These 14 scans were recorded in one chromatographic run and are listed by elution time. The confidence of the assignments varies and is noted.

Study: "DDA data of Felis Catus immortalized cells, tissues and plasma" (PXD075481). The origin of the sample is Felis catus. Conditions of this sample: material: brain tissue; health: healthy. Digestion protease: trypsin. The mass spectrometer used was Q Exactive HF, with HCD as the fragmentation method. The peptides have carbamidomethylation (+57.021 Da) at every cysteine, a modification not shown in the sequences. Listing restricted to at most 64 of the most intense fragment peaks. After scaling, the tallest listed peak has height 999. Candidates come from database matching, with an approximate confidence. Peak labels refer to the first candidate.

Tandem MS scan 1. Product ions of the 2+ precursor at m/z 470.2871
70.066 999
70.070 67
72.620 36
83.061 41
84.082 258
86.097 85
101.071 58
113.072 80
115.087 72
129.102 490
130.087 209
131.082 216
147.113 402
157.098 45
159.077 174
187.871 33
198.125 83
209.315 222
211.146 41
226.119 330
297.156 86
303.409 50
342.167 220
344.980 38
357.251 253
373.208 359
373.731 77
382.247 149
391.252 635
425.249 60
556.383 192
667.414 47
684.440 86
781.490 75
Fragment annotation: 70.066 -> imm(P), 84.082 -> imm(K-NH3), 86.097 -> imm(L/I), 101.071 -> imm(Q), 129.102 -> y1-H2O, 130.087 -> y1-NH3, 131.082 -> a2, 147.113 -> y1, 159.077 -> b2, 198.125 -> int(PQ-CO), 211.146 -> int(PL), 226.119 -> int(PQ), 297.156 -> int(PQA), 357.251 -> y3, 391.252 -> y7++, 425.249 -> int(PQAK), 556.383 -> y5, 667.414 -> y6-NH3, 684.440 -> y6, 781.490 -> y7
Leading candidate: ASPQAKPLK
Estimated confidence: very likely
Competing matches: none
Modified residues: none; Molecular formula: C42H74N12O12; Calculated monoisotopic mass: 938.5549 Da; Precursor error: +5.0 ppm; Bond coverage: 5 of 8; Taxon: Felis catus

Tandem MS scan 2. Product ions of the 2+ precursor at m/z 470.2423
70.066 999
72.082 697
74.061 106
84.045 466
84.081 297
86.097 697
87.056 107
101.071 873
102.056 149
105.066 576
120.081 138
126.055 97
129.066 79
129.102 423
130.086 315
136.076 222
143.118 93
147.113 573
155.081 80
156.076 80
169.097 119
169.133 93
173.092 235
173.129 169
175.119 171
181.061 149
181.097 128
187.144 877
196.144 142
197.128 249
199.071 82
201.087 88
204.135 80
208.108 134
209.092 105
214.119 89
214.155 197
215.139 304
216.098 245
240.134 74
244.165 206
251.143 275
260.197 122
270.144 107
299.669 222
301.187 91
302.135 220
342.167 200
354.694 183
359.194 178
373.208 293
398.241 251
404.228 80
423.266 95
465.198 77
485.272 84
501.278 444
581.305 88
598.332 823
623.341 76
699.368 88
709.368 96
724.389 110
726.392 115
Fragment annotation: 74.061 -> imm(T), 84.045 -> imm(E-H2O), 84.081 -> imm(K-NH3), 86.097 -> imm(L/I), 101.071 -> imm(Q), 102.056 -> imm(E), 129.102 -> y1-H2O, 130.086 -> y1-NH3, 136.076 -> imm(Y), 147.113 -> y1, 199.071 -> b2-NH3, 216.098 -> b2, 260.197 -> y2, 623.341 -> y5, 724.389 -> y6
Leading candidate: SQTAEYIK
Estimated confidence: very likely
Competing matches: none
Modified residues: none; Molecular formula: C41H66N10O15; Calculated monoisotopic mass: 938.4709 Da; Precursor error: -0.9 ppm; Bond coverage: 4 of 7; Taxon: Felis catus

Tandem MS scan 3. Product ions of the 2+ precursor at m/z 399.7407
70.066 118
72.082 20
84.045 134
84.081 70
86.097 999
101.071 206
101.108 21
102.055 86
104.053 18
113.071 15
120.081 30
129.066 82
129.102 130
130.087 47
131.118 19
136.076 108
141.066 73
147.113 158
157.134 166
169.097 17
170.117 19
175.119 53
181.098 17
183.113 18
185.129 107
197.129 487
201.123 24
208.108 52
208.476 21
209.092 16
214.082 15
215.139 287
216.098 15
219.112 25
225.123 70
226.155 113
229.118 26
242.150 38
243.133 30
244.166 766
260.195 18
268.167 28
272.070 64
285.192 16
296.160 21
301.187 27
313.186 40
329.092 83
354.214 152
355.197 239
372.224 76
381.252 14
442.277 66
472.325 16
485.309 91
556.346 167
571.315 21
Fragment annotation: 70.066 -> imm(P), 84.045 -> imm(E-H2O), 84.081 -> imm(K-NH3), 86.097 -> imm(L/I), 101.071 -> imm(Q), 101.108 -> imm(K), 102.055 -> a1, 129.102 -> y1-H2O, 130.087 -> y1-NH3, 147.113 -> y1, 157.134 -> int(LA-CO), 185.129 -> int(LA), 215.139 -> a2, 225.123 -> b2-H2O, 226.155 -> y2-H2O, 242.150 -> int(LQ), 243.133 -> b2, 244.166 -> y2, 296.160 -> b3-H2O, 313.186 -> int(ALQ), 354.214 -> y3-H2O, 355.197 -> y3-NH3, 372.224 -> y3, 485.309 -> y4, 556.346 -> y5
Leading candidate: ELALQPK
Estimated confidence: very likely
Competing matches: none
Modified residues: none; Molecular formula: C36H63N9O11; Calculated monoisotopic mass: 797.4647 Da; Precursor error: +2.7 ppm; Bond coverage: 5 of 6

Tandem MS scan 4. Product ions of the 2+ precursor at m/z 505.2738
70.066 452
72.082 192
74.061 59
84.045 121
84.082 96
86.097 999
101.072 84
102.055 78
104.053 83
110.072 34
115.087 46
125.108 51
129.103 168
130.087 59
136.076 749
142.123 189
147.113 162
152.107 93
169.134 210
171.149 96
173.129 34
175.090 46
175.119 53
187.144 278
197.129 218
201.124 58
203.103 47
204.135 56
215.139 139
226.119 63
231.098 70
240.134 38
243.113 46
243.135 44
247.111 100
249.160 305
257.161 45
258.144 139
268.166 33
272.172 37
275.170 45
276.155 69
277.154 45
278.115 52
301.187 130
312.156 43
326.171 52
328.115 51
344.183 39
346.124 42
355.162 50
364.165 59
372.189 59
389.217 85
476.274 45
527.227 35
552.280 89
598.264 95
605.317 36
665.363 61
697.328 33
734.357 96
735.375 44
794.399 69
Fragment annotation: none
Leading candidate: not identified
A peptide near this m/z would explain some peaks: LTELYNQK [z=2] - 147.113 -> y1, 215.139 -> b2, 275.170 -> y2, 344.183 -> b3, 389.217 -> y3, 552.280 -> y4, 665.363 -> y5, 794.399 -> y6

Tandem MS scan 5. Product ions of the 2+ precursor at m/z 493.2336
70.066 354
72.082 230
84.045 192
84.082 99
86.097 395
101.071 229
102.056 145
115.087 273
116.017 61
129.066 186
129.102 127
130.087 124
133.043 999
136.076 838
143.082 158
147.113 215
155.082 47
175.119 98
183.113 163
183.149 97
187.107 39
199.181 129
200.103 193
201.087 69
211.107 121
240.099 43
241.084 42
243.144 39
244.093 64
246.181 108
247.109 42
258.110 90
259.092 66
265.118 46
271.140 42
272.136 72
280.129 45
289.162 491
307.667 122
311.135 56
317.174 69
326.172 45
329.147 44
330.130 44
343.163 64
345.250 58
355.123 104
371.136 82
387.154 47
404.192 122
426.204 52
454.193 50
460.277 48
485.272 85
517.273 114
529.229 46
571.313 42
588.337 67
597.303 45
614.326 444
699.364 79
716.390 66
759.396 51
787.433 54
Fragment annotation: none
Leading candidate: unassigned

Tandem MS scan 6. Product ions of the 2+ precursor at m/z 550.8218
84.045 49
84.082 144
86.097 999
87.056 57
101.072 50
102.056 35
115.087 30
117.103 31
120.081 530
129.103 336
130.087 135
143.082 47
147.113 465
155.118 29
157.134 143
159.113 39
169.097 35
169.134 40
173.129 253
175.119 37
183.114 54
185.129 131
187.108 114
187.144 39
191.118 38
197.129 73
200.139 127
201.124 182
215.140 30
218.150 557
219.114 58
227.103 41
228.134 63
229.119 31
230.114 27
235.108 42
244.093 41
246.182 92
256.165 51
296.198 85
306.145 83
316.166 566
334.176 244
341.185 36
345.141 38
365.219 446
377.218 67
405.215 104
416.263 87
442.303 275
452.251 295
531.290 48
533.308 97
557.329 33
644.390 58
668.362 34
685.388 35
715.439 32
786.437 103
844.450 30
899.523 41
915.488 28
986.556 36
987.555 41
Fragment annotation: 84.045 -> imm(Q-NH3), 84.082 -> imm(K-NH3), 86.097 -> imm(L/I), 101.072 -> imm(Q), 129.103 -> y1-H2O, 130.087 -> y1-NH3, 147.113 -> y1, 173.129 -> a2, 183.114 -> b2-H2O, 201.124 -> b2, 246.182 -> y2, 296.198 -> b3-H2O, 345.141 -> int(TQD), 442.303 -> y4, 557.329 -> y5, 668.362 -> y6-NH3, 685.388 -> y6, 786.437 -> y7, 899.523 -> y8, 986.556 -> y9, 987.555 -> y9 13C
Leading candidate: LSLTQDPVVK with an M+1 precursor
Estimated confidence: very likely
Competing matches: none
Modified residues: none; Molecular formula: C49H86N12O16; Calculated monoisotopic mass: 1098.6285 Da; Bond coverage: 8 of 9

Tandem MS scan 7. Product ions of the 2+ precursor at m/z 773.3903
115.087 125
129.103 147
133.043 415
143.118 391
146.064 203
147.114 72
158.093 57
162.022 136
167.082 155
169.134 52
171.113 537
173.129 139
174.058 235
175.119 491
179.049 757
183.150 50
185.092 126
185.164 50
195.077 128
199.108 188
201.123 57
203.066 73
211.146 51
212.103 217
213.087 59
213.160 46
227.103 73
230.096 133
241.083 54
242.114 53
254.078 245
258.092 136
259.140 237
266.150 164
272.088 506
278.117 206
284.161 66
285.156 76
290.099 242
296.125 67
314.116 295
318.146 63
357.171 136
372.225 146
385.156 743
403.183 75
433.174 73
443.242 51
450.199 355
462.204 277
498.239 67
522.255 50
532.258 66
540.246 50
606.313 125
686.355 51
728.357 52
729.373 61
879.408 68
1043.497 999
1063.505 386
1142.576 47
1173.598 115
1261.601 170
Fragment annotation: 129.103 -> y1-H2O, 143.118 -> a2, 147.114 -> y1, 171.113 -> b2, 285.156 -> b3, 532.258 -> y10++, 606.313 -> y6, 879.408 -> y8, 1063.505 -> y10, 1261.601 -> y12
Leading candidate: AVNPTPSSWSLDSGK
Estimated confidence: toss-up
Competing matches: none

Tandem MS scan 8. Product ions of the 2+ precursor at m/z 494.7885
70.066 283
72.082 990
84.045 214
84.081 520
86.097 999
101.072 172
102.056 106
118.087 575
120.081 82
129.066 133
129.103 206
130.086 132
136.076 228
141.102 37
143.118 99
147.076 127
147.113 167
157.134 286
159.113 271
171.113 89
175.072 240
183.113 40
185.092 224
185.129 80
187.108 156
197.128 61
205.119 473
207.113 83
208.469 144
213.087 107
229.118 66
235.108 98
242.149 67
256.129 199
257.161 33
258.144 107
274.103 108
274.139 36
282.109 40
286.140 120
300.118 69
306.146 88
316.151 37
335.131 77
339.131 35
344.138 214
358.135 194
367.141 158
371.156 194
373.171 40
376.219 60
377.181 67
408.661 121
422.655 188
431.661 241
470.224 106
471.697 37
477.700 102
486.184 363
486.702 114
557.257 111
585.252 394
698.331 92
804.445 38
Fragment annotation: none
Leading candidate: none found

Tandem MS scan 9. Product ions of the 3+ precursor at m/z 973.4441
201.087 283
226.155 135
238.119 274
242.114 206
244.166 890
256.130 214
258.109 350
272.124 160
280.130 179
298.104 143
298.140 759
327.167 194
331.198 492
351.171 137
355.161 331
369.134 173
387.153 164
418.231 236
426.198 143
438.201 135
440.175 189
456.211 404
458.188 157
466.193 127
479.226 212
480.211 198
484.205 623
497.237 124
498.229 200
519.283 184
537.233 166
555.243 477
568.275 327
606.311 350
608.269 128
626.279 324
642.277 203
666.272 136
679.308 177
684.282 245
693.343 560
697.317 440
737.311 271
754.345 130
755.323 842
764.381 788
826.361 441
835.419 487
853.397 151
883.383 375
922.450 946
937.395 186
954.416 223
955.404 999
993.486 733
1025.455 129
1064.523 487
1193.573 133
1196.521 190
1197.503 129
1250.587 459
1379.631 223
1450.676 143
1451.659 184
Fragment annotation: none
Leading candidate: no peptide assigned

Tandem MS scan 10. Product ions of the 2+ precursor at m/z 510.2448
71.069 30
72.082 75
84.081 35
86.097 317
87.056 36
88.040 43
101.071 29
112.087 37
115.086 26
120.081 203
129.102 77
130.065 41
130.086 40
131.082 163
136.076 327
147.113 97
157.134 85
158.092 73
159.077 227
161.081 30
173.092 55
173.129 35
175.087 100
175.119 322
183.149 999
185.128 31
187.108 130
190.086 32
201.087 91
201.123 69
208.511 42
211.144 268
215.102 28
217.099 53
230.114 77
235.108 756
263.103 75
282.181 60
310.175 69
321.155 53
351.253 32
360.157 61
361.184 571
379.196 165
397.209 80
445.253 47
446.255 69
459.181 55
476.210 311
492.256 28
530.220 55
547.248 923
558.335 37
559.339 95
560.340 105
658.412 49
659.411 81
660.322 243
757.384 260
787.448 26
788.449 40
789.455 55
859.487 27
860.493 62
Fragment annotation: none
Leading candidate: none found

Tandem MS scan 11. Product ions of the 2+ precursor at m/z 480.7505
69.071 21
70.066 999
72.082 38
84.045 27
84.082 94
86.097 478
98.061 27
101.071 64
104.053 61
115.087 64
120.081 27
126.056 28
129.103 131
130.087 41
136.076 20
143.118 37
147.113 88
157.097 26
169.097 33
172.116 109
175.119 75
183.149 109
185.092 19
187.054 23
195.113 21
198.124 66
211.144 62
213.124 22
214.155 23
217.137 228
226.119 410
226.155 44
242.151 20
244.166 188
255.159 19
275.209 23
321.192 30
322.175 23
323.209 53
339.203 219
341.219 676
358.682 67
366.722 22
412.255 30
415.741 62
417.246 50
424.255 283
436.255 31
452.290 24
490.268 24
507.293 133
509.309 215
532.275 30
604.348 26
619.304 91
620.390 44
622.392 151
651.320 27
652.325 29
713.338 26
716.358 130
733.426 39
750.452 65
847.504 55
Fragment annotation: 70.066 -> imm(P), 84.045 -> imm(E-H2O), 86.097 -> imm(L/I), 104.053 -> imm(M), 175.119 -> y1, 217.137 -> a2, 358.682 -> y6++, 417.246 -> y3, 532.275 -> y4, 619.304 -> y5, 716.358 -> y6
Leading candidate: MIPSDLER
Estimated confidence: likely
Competing matches: none
Probably mixed in: IPQLPAPPK [z=2] - 147.113 -> y1, 211.144 -> b2, 244.166 -> y2, 339.203 -> b3, 341.219 -> y3, 412.255 -> y4, 452.290 -> b4, 509.309 -> y5, 622.392 -> y6, 750.452 -> y7, 847.504 -> y8

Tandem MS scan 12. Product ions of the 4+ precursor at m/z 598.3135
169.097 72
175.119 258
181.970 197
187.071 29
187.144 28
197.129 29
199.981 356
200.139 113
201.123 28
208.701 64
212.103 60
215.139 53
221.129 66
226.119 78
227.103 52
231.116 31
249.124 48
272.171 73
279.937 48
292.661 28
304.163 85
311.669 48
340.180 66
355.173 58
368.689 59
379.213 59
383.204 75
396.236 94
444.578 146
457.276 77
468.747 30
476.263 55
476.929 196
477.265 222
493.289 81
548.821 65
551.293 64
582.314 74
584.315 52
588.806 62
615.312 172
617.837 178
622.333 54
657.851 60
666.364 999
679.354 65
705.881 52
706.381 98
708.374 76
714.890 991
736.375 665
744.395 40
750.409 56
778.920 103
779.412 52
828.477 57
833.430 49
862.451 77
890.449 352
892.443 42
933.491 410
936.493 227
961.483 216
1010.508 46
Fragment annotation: none
Leading candidate: unassigned

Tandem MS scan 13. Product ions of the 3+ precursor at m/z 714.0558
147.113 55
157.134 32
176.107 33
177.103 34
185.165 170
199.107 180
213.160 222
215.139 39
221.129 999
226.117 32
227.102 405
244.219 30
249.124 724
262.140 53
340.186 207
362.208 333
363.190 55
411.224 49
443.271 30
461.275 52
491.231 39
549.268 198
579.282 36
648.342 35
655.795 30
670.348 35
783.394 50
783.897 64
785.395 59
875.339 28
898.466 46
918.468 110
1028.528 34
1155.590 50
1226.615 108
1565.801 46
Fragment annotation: none
Leading candidate: unidentified

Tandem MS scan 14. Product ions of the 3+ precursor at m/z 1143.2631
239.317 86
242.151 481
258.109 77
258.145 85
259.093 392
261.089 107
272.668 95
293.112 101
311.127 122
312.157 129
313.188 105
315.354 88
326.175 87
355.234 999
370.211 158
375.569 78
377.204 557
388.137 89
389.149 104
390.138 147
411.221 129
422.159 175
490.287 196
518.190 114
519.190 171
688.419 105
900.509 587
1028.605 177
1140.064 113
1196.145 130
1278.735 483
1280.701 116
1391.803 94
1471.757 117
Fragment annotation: none
Leading candidate: not identified